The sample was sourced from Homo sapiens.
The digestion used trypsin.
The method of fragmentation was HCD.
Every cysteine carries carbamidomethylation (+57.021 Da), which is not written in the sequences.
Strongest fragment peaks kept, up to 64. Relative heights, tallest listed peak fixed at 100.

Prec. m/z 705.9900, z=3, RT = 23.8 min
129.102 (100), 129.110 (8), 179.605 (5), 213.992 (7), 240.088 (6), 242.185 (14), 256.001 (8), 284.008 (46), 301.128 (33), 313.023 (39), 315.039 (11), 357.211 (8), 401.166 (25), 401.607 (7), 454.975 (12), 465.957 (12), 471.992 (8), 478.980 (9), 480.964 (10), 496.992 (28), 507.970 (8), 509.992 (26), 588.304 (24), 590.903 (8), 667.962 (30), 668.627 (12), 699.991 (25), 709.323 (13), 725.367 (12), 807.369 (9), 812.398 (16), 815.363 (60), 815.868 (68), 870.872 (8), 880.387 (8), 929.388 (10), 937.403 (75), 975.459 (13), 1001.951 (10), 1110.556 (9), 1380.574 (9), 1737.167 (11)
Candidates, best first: {"IKDEPDNAQEYSHGQQQK picked at isotope +1": 0.90}
Modifications: none | Calculated mass: 2113.9665 Da | Organism: Homo sapiens | Order not fixed by the main ion series: P5-D6, N7-E10, G14-K18
Peak assignments: {"129.102": "y1-H2O", "242.185": "b2", "357.211": "b3", "588.304": "y5", "667.962": "y17^3", "699.991": "precursor-NH3^3", "709.323": "y12^2", "725.367": "y6", "812.398": "y7", "815.363": "y14^2", "815.868": "y14^2 iso1", "870.872": "y15-H2O^2", "937.403": "y16^2", "975.459": "y8"}